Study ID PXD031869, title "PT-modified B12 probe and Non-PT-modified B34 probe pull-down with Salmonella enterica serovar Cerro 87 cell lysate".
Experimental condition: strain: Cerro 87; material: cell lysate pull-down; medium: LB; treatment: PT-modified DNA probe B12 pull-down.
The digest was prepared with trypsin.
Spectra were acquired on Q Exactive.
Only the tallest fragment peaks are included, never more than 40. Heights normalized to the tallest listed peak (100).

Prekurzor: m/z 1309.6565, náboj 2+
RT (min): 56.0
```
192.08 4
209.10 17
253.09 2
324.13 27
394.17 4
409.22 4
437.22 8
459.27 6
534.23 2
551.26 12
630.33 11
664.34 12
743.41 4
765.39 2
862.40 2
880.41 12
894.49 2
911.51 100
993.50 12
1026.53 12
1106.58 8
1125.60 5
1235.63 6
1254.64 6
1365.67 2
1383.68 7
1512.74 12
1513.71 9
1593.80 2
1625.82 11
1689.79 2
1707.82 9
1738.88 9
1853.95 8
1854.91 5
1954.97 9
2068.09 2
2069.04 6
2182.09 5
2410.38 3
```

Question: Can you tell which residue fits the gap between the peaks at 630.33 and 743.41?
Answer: The spacing comes out at 113.08. That corresponds to leucine or isoleucine (L/I), residue mass 113.08.

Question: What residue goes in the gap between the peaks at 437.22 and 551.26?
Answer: For a gap of 114.04, the match is asparagine (N), with residue mass 114.04.

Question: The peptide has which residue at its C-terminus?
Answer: Arginine, i.e. R.

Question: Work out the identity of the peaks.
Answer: b2+ (209.10) | HD internal (253.09) | b3+ (324.13) | a4+ (409.22) | b4+ (437.22) | y5+ (459.27) | b5-NH3+ (534.23) | b5+ (551.26) | y7+ (630.33) | b6+ (664.34) | y8+ (743.41) | b7+ (765.39) | b8-H2O+ (862.40) | b8+ (880.41) | y10-NH3+ (894.49) | y10+ (911.51) | b9+ (993.50) | y11+ (1026.53) | b10+ (1106.58) | y12+ (1125.60) | b11+ (1235.63) | y13+ (1254.64) | y14-H2O+ (1365.67) | y14+ (1383.68) | y15+ (1512.74) | y16+ (1625.82) | b15-H2O+ (1689.79) | b15+ (1707.82) | y17+ (1738.88) | y18+ (1853.95) | y19+ (1954.97) | y21+ (2182.09)

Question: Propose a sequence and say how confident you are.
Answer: AHDINLTDLLEEEVDPALGNGGLGR
Confidence: 99%
Alternatives: none